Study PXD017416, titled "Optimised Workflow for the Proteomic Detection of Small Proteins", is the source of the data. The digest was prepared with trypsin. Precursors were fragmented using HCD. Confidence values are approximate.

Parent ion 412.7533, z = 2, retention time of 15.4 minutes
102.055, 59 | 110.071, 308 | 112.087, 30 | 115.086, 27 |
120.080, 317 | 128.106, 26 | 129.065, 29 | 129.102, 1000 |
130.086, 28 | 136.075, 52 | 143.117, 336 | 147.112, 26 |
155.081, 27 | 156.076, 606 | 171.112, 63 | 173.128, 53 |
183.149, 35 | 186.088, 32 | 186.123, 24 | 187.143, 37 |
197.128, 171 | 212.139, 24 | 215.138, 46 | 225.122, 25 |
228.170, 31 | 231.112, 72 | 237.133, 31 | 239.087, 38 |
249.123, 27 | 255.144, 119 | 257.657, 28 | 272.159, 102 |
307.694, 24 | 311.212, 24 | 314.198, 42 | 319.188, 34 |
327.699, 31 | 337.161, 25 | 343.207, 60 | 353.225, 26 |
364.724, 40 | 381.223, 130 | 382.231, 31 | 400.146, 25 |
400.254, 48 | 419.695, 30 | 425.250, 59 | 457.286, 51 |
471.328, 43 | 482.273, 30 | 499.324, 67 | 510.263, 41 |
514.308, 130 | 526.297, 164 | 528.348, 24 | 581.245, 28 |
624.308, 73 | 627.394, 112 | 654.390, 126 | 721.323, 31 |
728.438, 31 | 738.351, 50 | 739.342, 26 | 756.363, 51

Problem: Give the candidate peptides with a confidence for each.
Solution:
  AVKTGLVH [almost certain, 98%]

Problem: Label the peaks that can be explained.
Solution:
Imm-H: 110.071
a2: 143.117
y1: 156.076
b2: 171.112
y2-H2O: 237.133
y2: 255.144
internal TGL: 272.159
y6-NH3++: 319.188
y6++: 327.699
b4: 400.254
y4: 425.250
y5: 526.297
y6: 654.390

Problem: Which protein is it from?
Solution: Small ribosomal subunit protein bS20 (rpsT, P21477), residues 61 to 68.

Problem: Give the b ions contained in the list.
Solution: b2 and b4.

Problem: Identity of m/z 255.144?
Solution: The ion y2 gives the peak at m/z 255.144; it corresponds to the last 2 residues (VH), charge 1+.